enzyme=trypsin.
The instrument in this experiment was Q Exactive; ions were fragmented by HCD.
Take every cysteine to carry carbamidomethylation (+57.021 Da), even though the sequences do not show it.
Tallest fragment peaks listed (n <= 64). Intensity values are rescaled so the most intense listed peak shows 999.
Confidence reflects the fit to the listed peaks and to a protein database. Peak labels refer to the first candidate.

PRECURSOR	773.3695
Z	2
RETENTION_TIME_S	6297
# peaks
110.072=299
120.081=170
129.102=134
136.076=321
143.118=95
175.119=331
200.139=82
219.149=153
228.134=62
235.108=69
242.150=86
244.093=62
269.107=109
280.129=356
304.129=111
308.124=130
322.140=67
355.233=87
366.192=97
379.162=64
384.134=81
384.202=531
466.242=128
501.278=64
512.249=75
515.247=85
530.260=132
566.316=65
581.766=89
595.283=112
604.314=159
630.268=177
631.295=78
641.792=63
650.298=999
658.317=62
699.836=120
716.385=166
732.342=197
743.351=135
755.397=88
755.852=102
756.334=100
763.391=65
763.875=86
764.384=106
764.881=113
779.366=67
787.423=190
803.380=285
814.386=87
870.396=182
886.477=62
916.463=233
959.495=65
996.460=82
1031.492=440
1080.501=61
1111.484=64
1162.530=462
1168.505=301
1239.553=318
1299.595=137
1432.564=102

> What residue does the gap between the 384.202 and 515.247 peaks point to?
The match is methionine (M): gap 131.045, residue mass 131.040.

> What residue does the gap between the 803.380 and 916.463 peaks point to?
The difference is 113.083, which corresponds to leucine or isoleucine (L/I), residue mass 113.084.

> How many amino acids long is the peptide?
12 residues.

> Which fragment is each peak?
[(175.119, "y1"), (466.242, "y3"), (595.283, "y4"), (732.342, "y5"), (803.380, "y6"), (916.463, "y7"), (1031.492, "y8"), (1162.530, "y9"), (581.766, "y9(2+)"), (1299.595, "y10"), (650.298, "y10(2+)"), (699.836, "y11(2+)"), (384.202, "b3"), (515.247, "b4"), (630.268, "b5"), (743.351, "b6"), (814.386, "b7"), (1080.501, "b9"), (641.792, "y10-NH3(2+)"), (366.192, "b3-H2O"), (219.149, "a2"), (269.107, "int. HM"), (384.134, "int. HMD"), (110.072, "H immonium"), (120.081, "F immonium"), (136.076, "Y immonium")]

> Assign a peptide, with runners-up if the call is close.
* FVHMDIAHEYQR, 99%

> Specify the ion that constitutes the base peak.
The signal at m/z 650.298 is annotated y10(2+): the last 10 residues (HMDIAHEYQR), charge 2+.

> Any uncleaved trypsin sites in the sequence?
None.

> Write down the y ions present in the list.
y1, y3, y4, y5, y6, y7, y8, y9, y10 and y11.

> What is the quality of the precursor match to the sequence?
A theoretical m/z of 773.3670 puts the error at +3.2 ppm.